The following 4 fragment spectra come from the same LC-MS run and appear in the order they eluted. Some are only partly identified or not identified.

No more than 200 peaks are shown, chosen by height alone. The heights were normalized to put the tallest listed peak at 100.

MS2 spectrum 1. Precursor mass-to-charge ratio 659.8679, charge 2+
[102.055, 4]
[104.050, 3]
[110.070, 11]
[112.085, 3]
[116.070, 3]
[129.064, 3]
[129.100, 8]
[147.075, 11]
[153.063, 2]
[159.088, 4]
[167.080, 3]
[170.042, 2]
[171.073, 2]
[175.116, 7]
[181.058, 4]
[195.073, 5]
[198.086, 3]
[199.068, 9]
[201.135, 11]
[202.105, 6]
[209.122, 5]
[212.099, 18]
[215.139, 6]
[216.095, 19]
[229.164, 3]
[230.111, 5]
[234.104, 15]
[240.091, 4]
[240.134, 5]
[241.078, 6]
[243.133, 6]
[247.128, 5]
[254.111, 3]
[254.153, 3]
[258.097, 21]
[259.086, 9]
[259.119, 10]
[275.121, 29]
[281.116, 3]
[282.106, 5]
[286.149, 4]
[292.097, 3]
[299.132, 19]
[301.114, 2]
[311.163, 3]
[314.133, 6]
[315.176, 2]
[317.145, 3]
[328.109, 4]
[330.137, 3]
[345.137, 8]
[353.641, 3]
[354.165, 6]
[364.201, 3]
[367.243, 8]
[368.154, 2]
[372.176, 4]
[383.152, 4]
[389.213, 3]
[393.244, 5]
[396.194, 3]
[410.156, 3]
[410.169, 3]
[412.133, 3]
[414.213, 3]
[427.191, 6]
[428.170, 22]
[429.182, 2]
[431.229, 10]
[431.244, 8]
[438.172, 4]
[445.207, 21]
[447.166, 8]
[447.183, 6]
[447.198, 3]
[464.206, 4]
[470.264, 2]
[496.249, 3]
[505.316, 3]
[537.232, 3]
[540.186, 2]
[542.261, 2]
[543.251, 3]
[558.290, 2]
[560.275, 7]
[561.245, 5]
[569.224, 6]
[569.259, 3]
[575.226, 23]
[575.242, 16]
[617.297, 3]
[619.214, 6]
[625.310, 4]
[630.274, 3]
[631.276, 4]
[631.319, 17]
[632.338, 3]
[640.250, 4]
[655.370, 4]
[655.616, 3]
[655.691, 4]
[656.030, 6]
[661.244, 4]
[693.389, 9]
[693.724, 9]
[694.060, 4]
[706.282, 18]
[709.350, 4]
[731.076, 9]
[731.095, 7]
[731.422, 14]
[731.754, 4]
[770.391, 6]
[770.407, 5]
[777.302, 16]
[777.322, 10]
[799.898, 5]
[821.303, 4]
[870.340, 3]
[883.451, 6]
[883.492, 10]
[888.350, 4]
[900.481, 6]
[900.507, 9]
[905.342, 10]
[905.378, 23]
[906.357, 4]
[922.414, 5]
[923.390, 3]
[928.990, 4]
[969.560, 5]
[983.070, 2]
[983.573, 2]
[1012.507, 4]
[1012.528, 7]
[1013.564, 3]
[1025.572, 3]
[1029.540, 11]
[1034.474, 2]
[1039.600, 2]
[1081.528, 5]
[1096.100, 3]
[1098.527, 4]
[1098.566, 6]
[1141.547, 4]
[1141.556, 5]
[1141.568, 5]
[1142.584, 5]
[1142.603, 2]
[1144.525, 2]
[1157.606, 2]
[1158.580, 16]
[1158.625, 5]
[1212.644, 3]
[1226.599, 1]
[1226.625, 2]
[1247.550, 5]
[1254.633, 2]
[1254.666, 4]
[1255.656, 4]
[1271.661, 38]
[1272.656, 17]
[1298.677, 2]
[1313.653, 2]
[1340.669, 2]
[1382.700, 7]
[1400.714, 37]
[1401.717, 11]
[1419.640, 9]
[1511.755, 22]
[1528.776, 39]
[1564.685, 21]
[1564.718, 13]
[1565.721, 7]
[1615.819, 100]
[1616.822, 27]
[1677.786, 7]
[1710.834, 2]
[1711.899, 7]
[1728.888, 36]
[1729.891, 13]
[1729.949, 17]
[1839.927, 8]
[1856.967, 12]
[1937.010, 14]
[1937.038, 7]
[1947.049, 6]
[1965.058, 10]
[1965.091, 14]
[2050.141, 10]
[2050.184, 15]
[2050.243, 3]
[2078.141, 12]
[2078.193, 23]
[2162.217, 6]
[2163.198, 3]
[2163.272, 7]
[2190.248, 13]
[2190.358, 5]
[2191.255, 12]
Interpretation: unknown

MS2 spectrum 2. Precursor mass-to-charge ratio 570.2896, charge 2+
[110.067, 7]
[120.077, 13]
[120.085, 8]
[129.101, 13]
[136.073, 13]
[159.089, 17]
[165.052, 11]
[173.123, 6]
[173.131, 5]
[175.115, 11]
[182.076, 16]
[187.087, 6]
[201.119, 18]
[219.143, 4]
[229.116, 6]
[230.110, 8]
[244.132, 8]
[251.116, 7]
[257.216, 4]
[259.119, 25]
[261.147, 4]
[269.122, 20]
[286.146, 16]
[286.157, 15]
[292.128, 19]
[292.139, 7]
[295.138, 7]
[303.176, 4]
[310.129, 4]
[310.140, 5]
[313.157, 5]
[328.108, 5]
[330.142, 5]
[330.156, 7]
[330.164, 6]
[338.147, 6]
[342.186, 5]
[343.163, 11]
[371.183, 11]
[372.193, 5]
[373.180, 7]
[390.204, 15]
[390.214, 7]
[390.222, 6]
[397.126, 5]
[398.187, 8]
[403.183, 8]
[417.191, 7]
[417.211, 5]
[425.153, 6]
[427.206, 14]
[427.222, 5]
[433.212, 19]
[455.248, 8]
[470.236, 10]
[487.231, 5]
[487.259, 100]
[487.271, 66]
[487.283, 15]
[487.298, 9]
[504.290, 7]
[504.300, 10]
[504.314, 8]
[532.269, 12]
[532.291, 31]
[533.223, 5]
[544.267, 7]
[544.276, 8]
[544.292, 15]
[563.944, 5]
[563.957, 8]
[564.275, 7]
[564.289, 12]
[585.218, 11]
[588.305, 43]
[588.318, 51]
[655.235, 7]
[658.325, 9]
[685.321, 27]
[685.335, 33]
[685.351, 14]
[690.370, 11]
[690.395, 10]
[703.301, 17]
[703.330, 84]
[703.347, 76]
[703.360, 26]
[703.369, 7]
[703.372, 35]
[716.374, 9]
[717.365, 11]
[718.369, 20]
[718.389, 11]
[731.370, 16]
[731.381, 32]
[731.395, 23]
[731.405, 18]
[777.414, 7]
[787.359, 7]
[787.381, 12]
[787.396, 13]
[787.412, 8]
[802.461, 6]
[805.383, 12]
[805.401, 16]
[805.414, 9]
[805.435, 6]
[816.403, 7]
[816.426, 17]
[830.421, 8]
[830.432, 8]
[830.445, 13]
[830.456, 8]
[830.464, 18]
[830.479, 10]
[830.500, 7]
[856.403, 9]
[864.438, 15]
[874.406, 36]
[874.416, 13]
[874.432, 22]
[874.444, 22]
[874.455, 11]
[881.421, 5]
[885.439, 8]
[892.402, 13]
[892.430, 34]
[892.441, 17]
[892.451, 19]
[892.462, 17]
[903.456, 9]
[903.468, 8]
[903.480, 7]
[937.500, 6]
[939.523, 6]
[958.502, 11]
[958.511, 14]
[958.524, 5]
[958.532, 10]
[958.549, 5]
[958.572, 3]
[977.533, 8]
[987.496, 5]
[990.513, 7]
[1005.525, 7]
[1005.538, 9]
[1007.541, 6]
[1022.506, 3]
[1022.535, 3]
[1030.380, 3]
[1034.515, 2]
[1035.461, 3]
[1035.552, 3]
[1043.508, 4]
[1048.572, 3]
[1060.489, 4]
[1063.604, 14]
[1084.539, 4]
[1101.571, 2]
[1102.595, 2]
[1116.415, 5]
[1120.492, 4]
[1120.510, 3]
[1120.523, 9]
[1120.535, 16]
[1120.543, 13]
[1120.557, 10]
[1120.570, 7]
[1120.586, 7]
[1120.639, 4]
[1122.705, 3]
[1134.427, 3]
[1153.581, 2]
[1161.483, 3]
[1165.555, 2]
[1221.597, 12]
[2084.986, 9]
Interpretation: FQSKPEIQY, strong
Precursor error: -1.1 ppm
Source protein: Transmembrane protein 59 (TMEM59, Q9BXS4)
Fragment matches: y1 = 182.076; y2 = 310.140; y6 = 777.414; y7 = 864.438; b5 = 588.318; b6 = 717.365; b7 = 830.445; b8 = 958.502; y2-H2O = 292.128; b5-NH3++ = 286.146; a1 = 120.077; immonium Y = 136.073

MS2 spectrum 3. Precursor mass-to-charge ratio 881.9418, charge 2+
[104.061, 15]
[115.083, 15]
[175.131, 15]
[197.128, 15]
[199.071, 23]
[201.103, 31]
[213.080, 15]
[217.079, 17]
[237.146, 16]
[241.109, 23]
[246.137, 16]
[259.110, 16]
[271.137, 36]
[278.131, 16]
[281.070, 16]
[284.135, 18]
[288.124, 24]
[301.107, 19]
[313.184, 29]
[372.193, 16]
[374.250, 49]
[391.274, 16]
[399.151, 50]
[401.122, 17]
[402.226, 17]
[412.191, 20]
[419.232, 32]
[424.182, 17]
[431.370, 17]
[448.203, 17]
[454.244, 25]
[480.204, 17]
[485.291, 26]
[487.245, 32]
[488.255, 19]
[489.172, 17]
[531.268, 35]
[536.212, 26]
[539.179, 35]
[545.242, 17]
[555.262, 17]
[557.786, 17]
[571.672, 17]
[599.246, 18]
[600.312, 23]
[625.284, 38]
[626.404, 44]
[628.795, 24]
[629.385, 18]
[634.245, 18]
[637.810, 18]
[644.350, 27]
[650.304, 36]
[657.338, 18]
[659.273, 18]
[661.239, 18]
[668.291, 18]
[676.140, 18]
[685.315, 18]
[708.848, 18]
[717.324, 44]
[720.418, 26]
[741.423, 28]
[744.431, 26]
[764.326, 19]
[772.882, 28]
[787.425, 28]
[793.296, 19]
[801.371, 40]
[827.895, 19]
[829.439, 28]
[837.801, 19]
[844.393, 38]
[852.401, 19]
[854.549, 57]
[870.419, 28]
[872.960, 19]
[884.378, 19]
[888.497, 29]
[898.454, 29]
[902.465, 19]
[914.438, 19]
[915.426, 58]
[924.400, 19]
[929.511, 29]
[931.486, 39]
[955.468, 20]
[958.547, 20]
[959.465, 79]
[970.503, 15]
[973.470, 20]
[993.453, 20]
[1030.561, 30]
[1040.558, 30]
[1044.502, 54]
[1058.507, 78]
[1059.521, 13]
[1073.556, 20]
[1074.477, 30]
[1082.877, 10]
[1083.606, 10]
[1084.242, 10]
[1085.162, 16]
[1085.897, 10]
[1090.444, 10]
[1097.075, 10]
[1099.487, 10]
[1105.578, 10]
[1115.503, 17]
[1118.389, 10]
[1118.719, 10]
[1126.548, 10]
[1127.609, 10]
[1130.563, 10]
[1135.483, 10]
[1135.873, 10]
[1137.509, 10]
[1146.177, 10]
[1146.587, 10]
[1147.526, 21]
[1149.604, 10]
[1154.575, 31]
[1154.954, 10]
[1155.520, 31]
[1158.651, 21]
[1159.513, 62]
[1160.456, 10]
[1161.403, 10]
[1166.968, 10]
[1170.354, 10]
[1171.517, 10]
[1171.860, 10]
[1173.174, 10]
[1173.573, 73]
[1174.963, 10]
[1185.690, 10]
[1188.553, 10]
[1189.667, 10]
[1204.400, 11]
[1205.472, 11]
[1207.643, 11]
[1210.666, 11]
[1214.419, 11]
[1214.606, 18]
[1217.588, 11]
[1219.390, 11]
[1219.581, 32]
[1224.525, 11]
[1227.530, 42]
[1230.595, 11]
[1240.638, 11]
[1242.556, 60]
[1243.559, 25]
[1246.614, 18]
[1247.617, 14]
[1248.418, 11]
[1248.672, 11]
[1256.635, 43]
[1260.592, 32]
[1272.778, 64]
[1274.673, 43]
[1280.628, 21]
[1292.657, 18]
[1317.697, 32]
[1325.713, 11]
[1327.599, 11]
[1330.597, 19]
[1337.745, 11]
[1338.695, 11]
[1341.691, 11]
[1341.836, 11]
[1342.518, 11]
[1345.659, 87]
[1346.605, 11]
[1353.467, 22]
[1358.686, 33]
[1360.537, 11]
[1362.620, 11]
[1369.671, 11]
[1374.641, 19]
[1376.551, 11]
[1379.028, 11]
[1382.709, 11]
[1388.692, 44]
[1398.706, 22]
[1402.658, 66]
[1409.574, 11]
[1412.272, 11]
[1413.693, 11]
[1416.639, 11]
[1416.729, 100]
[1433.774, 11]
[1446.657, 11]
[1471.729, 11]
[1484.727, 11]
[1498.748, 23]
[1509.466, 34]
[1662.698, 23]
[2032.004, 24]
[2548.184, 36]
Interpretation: IQFNTTDNGQILANDV, strong
Precursor error: +8.9 ppm
Source protein: Stabilin-2 (STAB2, Q8WWQ8)
Fragment matches: y5 = 531.268; y6 = 644.350; y8 = 829.439; y10 = 1058.507; y11 = 1159.513; y12 = 1260.592; y13 = 1374.641; b12 = 1345.659; b13 = 1416.729; y12-H2O = 1242.556; b3-NH3 = 372.193; b11-H2O = 1214.606; b12-H2O = 1327.599; b13-H2O = 1398.706; a13 = 1388.692; y10 M+1 = 1059.521; y12-H2O M+1 = 1243.559

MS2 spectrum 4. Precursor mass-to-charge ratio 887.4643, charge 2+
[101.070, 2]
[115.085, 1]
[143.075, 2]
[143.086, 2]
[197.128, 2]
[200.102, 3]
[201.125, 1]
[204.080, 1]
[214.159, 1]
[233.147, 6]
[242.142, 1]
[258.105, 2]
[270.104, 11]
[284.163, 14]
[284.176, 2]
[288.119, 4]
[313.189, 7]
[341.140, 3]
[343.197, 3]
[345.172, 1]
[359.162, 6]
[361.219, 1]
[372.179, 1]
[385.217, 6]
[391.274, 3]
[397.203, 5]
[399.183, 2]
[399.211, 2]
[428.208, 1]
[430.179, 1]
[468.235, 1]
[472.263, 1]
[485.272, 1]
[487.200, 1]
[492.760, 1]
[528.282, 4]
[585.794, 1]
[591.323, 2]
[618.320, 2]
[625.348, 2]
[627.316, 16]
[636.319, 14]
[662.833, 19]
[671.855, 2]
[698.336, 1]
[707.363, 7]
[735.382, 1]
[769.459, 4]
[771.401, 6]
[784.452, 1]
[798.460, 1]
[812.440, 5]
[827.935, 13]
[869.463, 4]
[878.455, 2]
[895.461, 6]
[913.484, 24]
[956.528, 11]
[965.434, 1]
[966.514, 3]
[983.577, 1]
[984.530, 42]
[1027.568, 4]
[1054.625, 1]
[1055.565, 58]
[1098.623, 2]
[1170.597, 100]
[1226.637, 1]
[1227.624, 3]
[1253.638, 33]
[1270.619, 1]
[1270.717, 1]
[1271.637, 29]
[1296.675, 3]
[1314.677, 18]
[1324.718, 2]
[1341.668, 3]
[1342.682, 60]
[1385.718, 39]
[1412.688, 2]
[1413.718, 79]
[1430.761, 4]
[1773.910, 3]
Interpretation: DRQKQKSMSLLSQQP, very weak
Fragment matches: y3 = 372.179; b4 = 528.282; b6 = 784.452; b8-H2O = 984.530; b8-H2O++ = 492.760; b12-NH3 = 1385.718; precursor-H2O++ = 878.455; precursor = 1773.910; immonium Q = 101.070

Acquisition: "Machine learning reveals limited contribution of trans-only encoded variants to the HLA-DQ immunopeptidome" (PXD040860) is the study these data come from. The biological material was derived from Homo sapiens. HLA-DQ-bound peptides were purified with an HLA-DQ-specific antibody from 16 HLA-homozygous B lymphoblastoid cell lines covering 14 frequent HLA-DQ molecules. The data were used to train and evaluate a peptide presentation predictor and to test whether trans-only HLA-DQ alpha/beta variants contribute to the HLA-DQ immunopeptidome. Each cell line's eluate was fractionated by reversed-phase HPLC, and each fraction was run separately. Conditions of this sample: run type: fraction series; strain: IHW09060; material: HLA-homozygous B lymphoblastoid cells; medium: RPMI with 15% fetal bovine serum and sodium pyruvate; extract: HLA-DQ-bound peptides (SPVL3 antibody affinity eluate); fraction: RP-HPLC fraction 21. Keep in mind that nobody digested this sample with a protease before measuring it. Acquired on TripleTOF 5600.